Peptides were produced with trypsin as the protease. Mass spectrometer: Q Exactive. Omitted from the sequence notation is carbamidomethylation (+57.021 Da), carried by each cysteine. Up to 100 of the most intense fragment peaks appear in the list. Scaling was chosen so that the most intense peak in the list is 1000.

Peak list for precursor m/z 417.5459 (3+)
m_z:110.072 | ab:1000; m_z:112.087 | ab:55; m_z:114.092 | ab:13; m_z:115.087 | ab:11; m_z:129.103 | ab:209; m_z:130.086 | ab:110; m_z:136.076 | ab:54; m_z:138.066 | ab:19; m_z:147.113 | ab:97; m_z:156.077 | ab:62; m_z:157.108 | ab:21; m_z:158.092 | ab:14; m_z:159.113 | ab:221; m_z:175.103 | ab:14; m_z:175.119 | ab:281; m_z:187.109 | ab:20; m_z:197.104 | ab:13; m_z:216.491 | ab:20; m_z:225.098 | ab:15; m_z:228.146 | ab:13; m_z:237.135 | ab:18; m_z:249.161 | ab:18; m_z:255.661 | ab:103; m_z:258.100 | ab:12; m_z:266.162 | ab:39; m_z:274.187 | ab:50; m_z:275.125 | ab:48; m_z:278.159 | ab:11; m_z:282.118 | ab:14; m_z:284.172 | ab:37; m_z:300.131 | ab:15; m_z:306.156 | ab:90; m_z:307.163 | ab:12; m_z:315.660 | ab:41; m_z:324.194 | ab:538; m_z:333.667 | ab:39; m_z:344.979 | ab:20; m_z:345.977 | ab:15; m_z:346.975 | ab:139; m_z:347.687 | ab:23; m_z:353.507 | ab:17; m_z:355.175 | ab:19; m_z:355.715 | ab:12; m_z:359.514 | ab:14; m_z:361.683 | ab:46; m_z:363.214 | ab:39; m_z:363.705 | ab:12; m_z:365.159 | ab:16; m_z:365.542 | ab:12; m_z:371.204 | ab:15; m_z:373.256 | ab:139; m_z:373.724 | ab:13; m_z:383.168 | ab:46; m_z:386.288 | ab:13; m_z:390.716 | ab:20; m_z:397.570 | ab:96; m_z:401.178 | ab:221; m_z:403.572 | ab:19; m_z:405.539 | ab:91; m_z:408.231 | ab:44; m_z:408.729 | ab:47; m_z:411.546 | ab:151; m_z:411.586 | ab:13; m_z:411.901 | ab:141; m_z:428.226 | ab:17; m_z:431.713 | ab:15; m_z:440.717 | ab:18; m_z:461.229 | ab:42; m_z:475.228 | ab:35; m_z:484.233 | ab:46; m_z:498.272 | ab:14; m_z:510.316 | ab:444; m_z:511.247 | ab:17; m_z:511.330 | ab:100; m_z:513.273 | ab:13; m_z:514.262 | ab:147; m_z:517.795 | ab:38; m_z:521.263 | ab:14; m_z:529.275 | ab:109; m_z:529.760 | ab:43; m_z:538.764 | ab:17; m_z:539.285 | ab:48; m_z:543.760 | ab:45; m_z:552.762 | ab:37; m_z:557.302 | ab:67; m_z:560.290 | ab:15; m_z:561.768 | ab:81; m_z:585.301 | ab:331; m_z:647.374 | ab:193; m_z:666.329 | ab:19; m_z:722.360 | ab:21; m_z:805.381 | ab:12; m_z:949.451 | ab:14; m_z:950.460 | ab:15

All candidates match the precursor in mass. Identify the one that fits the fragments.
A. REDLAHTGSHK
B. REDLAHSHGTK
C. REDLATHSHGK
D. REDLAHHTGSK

Answer: A
Totals of matched b and y ions: 15 for A, 10 for B, 8 for C and 10 for D.

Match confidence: secure
Peak identities:
m/z 110.072: imm H
m/z 112.087: imm R-NH3
m/z 129.103: y1-H2O+
m/z 130.086: y1-NH3+
m/z 147.113: y1+
m/z 266.162: y2-H2O+
m/z 282.118: GSH internal
m/z 284.172: y2+
m/z 333.667: y6++
m/z 361.683: b6++
m/z 371.204: y3+
m/z 383.168: b3-H2O+
m/z 401.178: b3+
m/z 411.546: prec-H2O+++
m/z 428.226: y4+
m/z 431.713: b8-H2O++
m/z 440.717: b8++
m/z 475.228: b9-H2O++
m/z 484.233: b9++
m/z 514.262: b4+
m/z 529.275: y5+
m/z 538.764: y10-H2O++
m/z 543.760: b10-H2O++
m/z 552.762: b10++
m/z 557.302: a5+
m/z 585.301: b5+
m/z 666.329: y6+
m/z 722.360: b6+
m/z 949.451: b9-H2O+
m/z 950.460: b9-H2O+ M+1